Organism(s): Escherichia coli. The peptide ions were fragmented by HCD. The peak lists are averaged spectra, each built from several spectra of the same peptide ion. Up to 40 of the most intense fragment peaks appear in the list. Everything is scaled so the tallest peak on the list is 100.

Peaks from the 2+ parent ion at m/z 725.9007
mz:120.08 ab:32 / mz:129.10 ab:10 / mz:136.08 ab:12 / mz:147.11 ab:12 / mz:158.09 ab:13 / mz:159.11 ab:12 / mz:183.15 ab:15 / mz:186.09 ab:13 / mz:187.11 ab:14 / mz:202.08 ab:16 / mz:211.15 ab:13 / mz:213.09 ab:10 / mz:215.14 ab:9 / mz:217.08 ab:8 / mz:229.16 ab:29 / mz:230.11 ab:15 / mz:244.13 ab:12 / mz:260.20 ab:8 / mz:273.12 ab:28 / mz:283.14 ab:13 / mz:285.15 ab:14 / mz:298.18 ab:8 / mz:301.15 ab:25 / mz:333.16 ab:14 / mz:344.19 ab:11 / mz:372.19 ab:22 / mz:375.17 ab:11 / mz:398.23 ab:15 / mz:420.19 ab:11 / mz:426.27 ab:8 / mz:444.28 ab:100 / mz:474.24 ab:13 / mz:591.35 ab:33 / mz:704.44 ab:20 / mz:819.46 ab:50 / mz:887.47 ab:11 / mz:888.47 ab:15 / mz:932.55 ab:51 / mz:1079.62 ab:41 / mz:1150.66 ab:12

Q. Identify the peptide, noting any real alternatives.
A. VSNAFIDIFPSLK
Chance of being right: 99%

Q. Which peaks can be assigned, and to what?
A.
147.11  y_1
260.20  y_2
444.28  y_4
591.35  y_5
704.44  y_6
819.46  y_7
932.55  y_8
1079.62  y_9
1150.66  y_10
187.11  b_2
301.15  b_3
372.19  b_4
129.10  y_1-H2O
426.27  y_4-H2O
283.14  b_3-H2O
159.11  a_2
344.19  a_4
158.09  int NA-CO
186.09  int NA
202.08  int SN
273.12  int SNA
298.18  int PSL
333.16  int NAF
420.19  int SNAF
120.08  F immonium

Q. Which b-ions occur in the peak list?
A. b2, b3 and b4.